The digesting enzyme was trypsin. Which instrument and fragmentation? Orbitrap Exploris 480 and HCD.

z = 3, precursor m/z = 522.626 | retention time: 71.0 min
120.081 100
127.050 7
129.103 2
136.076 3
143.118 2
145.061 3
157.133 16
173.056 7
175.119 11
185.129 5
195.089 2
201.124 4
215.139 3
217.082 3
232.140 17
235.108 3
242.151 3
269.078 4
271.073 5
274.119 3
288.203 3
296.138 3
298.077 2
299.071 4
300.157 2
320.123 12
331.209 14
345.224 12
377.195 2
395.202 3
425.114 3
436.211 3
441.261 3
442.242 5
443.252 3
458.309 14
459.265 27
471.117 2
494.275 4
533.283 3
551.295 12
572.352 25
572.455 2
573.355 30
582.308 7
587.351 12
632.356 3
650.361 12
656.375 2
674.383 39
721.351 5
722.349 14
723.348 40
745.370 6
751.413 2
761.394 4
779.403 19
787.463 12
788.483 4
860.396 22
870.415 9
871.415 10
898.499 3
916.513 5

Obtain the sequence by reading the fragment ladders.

For precursor m/z 522.626 and charge 3+: neutral mass 1564.856 Da.

y series | from C-terminus | start H2O + H+ (19.018):
y1 175.119: +156.101 = R
y2 288.203: +113.084 = L/I
y3 345.224: +57.021 = G
y4 458.309: +113.085 = L/I
y5 587.351: +129.042 = E
y6 674.383: +87.032 = S
y7 787.463: +113.080 = L/I
y8 916.513: +129.050 = E
MH+ minus the last y ion: 649.35 = a gap, left open

b-ion series, N-terminus onward, starting at 1.007 (a proton):
b2 195.089: +194.082 = a mass that would fit G + H
b3 296.138: +101.049 = T
b4 395.202: +99.064 = V
b5 494.275: +99.073 = V
b6 551.295: +57.020 = G
b7 650.361: +99.066 = V
b8 779.403: +129.042 = E

Putting the steps together: (194.082 Da)TVVGVELSELGLR. This is not a full sequence. Read L as L or I.

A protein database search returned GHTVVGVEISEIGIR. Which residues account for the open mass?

GH accounts for the 194.082 gap (calc. 194.080).
Calculated mass 1564.857 Da; observed 1564.856 Da.

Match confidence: 99%
Marked peaks:
ion	m/z
y1+	175.119
b2+	195.089
y2+	288.203
b3+	296.138
y3+	345.224
b4-H2O+	377.195
b4+	395.202
int. ISEI	443.252
y4+	458.309
b5+	494.275
b6-H2O+	533.283
b6+	551.295
y5+	587.351
b7-H2O+	632.356
b7+	650.361
y6-H2O+	656.375
y6+	674.383
a8+	751.413
b8-H2O+	761.394
b8+	779.403
y7+	787.463
y8-H2O+	898.499
y8+	916.513
Further peaks fit a co-eluting peptide: ALDYYMLR [z=2] - b2+ 185.129, b3+ 300.157, y4+ 582.308, y5+ 745.370, y6+ 860.396